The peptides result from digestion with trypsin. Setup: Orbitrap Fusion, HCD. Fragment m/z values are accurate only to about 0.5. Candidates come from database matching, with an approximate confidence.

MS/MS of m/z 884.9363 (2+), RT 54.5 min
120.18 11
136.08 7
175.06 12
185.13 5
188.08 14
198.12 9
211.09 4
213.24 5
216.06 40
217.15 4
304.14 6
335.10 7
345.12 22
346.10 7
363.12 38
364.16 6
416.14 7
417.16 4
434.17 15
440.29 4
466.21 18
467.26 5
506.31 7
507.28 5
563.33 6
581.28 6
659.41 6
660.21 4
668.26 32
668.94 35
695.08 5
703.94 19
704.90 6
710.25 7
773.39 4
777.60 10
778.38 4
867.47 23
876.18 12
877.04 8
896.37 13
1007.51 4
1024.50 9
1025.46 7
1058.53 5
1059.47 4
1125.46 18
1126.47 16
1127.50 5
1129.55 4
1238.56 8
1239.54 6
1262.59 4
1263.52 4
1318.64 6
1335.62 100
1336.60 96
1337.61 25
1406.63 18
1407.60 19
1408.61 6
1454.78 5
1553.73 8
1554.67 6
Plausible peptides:
* NTFAPLTQWEDKYR: 99%
Chemical formula: C81H117N21O24 | Error: +0.0 ppm | Share of listed intensity explained: 76% | Backbone bonds with an ion: 11 of 13 | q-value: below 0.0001
Identified fragments: immonium F = 120.18, immonium Y = 136.08, y1 = 175.06, a2 = 188.08, b2-18 = 198.12, b2 = 216.06, a3 = 335.10, b3-18 = 345.12, b3 = 363.12, b3 M+1 = 364.16, b4-18 = 416.14, b4 = 434.17, y3 = 466.21, y3 M+1 = 467.26, y4 = 581.28, y10-18^2+ = 659.41, y10^2+ = 668.26, y11^2+ = 703.94, y5 = 710.25, y12^2+ = 777.60, p-18^2+ = 876.18, y6 = 896.37, y7-17 = 1007.51, y7 = 1024.50, y7 M+1 = 1025.46, b9 = 1059.47, y8 = 1125.46, y8 M+1 = 1126.47, y9 = 1238.56, y9 M+1 = 1239.54, y10-17 = 1318.64, y10 = 1335.62, y10 M+1 = 1336.60, y11 = 1406.63, y11 M+1 = 1407.60, y12 = 1553.73, y12 M+1 = 1554.67